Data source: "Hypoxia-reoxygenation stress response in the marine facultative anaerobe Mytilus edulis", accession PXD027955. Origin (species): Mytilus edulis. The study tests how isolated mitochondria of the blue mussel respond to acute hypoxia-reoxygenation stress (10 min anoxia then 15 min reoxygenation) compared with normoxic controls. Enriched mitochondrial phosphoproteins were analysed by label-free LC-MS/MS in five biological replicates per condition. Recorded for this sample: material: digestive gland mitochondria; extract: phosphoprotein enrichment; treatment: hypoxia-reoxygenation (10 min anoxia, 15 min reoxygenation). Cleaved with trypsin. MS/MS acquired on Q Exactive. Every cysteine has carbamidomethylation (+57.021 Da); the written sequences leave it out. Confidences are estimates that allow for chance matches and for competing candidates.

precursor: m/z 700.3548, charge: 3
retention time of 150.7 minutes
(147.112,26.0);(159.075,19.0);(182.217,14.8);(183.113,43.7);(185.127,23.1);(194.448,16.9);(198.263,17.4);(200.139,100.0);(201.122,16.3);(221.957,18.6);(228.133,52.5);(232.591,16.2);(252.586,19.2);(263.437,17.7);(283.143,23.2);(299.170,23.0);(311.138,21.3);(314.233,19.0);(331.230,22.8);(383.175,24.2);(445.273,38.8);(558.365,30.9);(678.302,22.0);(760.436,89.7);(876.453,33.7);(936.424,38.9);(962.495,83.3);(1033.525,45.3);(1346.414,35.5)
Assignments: 147.112 is y1; 331.230 is y3; 445.273 is y4; 558.365 is y5; 760.436 is y7; 962.495 is y9; 1033.525 is y10; 228.133 is b2; 936.424 is b9-NH3; 200.139 is a2; 159.075 is internal TG; 185.127 is internal AL; 283.143 is internal FY-CO; 299.170 is internal LNA; 311.138 is internal FY
Suggested sequence: NLTGADFYALASDAMLNALK - 0.90
Modified residues: none
Precursor error: +1.0 ppm
Bonds covered: 8 of 19
Observed mass: 2098.043 Da